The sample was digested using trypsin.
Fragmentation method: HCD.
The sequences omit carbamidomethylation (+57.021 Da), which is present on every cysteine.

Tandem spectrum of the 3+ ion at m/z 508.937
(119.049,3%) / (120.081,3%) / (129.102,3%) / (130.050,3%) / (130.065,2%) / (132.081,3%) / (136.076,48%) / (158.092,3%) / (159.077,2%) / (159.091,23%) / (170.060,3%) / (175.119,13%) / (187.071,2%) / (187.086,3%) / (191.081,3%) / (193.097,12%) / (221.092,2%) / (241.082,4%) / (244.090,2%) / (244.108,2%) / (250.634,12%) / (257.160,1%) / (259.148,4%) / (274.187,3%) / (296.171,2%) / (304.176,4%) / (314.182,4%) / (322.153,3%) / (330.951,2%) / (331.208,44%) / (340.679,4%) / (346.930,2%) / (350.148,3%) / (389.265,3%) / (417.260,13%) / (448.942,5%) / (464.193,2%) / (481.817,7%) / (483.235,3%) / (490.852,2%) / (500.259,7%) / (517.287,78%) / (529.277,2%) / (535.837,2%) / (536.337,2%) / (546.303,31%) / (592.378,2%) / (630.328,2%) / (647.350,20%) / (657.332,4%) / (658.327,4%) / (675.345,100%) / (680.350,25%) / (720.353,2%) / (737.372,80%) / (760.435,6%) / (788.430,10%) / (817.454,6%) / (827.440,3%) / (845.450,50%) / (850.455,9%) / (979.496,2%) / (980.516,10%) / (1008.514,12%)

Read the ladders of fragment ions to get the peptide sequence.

For precursor m/z 508.937 and charge 3+: neutral mass 1523.789 Da.

y ladder from the C-terminus, baseline water + proton = 19.018:
y1 175.119: +156.101 = R
y2 274.187: +99.068 = V
y3 331.208: +57.021 = G
y4 517.287: +186.079 = W
y5 680.350: +163.063 = Y
y6 737.372: +57.022 = G
y7 850.455: +113.083 = L/I
y8 979.496: +129.041 = E
Difference between MH+ and the last y ion: 545.30 = a gap of unknown composition

In the b series, reading runs from the N-terminus and begins at a proton (1.007):
b2 304.176: +303.169 = a gap, perhaps F + R
b3 417.260: +113.084 = L/I
b4 546.303: +129.043 = E
b5 675.345: +129.042 = E
b6 788.430: +113.085 = L/I
b7 845.450: +57.020 = G
b8 1008.514: +163.064 = Y

That gives [303.169 Da]LEELGYWGVR; these steps do not settle the rest. Any L could be I.

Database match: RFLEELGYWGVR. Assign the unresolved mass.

The gap of 303.169 is RF, calculated 303.170.
Whole peptide: calculated 1523.788 Da, measured 1523.789.

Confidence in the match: 99%
Annotated peaks: 675.345 -> b5+, 737.372 -> y6+, 517.287 -> y4+, 845.450 -> b7+, 136.076 -> imm(Y), 331.208 -> y3+, 546.303 -> b4+, 680.350 -> y5+, 159.091 -> imm(W), 647.350 -> a5+, 175.119 -> y1+, 417.260 -> b3+, 193.097 -> int. GY-CO, 250.634 -> y4-NH3++, 1008.514 -> b8+, 788.430 -> b6+, 980.516 -> a8+, 850.455 -> y7+, 500.259 -> y4-NH3+, 760.435 -> a6+, 817.454 -> a7+, 259.148 -> y4++, 340.679 -> y5++, 304.176 -> b2+, 657.332 -> b5-H2O+, 314.182 -> y3-NH3+, 158.092 -> y1-NH3+, 827.440 -> b7-H2O+, 322.153 -> int. YW-CO, 389.265 -> a3+, 120.081 -> imm(F), 350.148 -> int. YW, 274.187 -> y2+, 221.092 -> int. GY, 464.193 -> int. GYWG, 244.108 -> int. WG, 529.277 -> b4-NH3+, 979.496 -> y8+, 257.160 -> y2-NH3+